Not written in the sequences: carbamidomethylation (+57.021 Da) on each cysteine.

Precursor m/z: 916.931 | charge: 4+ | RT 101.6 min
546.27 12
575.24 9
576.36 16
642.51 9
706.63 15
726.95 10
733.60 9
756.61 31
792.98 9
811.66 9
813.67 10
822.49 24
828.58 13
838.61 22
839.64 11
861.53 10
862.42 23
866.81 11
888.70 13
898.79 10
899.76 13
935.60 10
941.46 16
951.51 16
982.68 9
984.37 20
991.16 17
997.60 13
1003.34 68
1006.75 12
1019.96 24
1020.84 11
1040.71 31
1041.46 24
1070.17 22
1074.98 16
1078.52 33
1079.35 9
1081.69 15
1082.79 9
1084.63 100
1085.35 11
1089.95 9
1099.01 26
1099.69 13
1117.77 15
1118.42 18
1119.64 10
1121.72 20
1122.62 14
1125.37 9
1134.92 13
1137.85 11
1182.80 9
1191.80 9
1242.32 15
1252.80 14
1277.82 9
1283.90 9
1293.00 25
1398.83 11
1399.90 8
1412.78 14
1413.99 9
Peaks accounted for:
935.60  y8
1121.72  y10 +GE
1412.78  y13 +PGH
991.16  y18(2+)
1070.17  y20(2+) +TG
756.61  y22(3+) +AG
1191.80  y23(2+) +D
1242.32  y24(2+) +T
1084.63  y31(3+)
546.27  b5
1081.69  b10
642.51  b12(2+) +TT
1398.83  b13 +D
1040.71  y30(3+) or b20(2+)
1082.79  b10 isotope
1122.62  y10 isotope
1399.90  b13 isotope
ID: DSLVMLGEHVTTDAGTGCVHTAPGHGEDDFIIGQK (confidence 90%)
Formula: C155H242N44O55S2
Bonds covered: 11 of 34
From protein: Isoleucine--tRNA ligase (ileS, Q45477)
Residues: 305-339
Precursor neutral mass: 3663.695 Da

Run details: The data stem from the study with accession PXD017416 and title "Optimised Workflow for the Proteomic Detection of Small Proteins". The sample was taken from Bacillus subtilis subsp. subtilis str. 168. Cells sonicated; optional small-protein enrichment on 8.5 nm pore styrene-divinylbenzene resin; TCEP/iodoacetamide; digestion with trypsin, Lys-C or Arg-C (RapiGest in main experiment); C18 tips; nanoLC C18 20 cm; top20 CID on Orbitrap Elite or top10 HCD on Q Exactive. Conditions of this sample: strain: 168 trp+; material: cells; extract: trypsin digest; method: LTQ Orbitrap Elite, CID. The enzyme used for digestion was trypsin. Fragmentation by CID. MS2 resolution: low (0.5 m/z tolerance).